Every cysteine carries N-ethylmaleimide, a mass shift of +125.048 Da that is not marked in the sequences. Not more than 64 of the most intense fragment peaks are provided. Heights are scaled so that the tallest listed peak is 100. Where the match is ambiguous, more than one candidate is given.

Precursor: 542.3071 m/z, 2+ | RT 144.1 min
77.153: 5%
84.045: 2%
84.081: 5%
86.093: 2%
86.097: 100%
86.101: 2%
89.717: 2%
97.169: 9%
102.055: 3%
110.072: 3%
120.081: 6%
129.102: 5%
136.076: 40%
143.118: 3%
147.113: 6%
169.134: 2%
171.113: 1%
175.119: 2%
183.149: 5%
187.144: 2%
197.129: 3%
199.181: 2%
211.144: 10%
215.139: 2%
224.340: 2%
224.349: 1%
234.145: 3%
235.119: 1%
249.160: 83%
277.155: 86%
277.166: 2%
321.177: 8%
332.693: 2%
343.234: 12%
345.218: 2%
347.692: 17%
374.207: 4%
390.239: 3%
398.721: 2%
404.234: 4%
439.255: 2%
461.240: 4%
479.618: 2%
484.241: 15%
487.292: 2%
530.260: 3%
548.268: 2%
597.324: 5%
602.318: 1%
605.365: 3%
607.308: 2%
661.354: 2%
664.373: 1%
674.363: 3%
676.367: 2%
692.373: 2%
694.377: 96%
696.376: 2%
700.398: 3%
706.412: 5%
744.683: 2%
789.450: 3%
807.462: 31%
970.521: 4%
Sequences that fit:
#1 LYIPLYSSK	secure, 99%
Modifications: none
Explained intensity: 84%
Bonds covered: 8 of 8
From protein: E3 ubiquitin-protein ligase hyd (hyd, P51592)
Species: Drosophila melanogaster
Measured neutral mass: 1082.600 Da
Labelled peaks: 147.11 y1 +K | 234.15 y2 +S | 321.18 y3 +S | 484.24 y4 +Y | 597.32 y5 +L | 694.38 y6 +P | 347.69 y6++ | 807.46 y7 +I | 404.23 y7++ | 970.52 y8 +Y | 277.16 b2 +LY | 390.24 b3 +I | 487.29 b4 +P | 129.10 y1-H2O | 676.37 y6-H2O | 789.45 y7-H2O | 249.16 a2 | 183.15 internal IP-CO | 211.14 internal IP | 374.21 internal YIP | 461.24 internal PLYS | 548.27 internal PLYSS | 84.08 immonium K-NH3 | 86.10 immonium L/I | 136.08 immonium Y

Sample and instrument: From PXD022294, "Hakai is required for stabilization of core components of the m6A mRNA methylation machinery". The sample derives from Drosophila melanogaster. Sample details: strain: S2R+; material: cells; genotype: control knockdown (lacZ dsRNA). Proteins were digested with trypsin. Recorded with HCD fragmentation (instrument: Q Exactive Plus).